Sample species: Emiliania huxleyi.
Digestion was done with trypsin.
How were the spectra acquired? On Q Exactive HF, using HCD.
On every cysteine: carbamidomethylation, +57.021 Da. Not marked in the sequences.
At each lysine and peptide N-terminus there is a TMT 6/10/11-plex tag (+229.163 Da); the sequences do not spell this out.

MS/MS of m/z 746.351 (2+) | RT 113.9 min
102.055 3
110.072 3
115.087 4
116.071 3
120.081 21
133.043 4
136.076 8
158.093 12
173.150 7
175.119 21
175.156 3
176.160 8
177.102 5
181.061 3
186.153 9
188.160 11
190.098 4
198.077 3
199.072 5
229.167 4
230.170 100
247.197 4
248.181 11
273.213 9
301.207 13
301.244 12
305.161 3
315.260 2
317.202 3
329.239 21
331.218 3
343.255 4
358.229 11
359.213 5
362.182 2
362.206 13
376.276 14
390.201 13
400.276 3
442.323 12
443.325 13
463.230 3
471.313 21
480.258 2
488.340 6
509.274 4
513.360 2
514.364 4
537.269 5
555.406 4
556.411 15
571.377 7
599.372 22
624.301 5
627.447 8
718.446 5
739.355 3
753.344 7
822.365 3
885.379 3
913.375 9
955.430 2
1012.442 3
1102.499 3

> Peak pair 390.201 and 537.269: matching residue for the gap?
A residue mass of 147.068, that of phenylalanine (F), matches the observed gap of 147.068.

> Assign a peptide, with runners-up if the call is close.
CFSECVTGFR (99%)

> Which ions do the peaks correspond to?
intact tag (230.170), y1 (175.119), Imm-F (120.081), a1 (362.206), b1 (390.201), y1-NH3 (158.093), b5 (913.375), b4 (753.344), b2 (537.269), b3 (624.301), Imm-C(cam) (133.043), a2 (509.274), a5 (885.379), y2-NH3 (305.161), y6 (739.355), y9 (1102.499), Imm-E (102.055), y4-NH3 (463.230), b6 (1012.442), y3-NH3 (362.182), y8 (955.430), y4 (480.258)

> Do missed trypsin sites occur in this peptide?
Zero.

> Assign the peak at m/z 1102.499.
The m/z 1102.499 peak is y9, meaning the last 9 residues (FSECVTGFR), charge 1+.

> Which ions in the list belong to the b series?
b1, b2, b3, b4, b5 and b6.

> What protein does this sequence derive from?
Mitochondrial import inner membrane translocase subunit (EMIHUDRAFT_212375, R1B8S4), residues 42 to 51.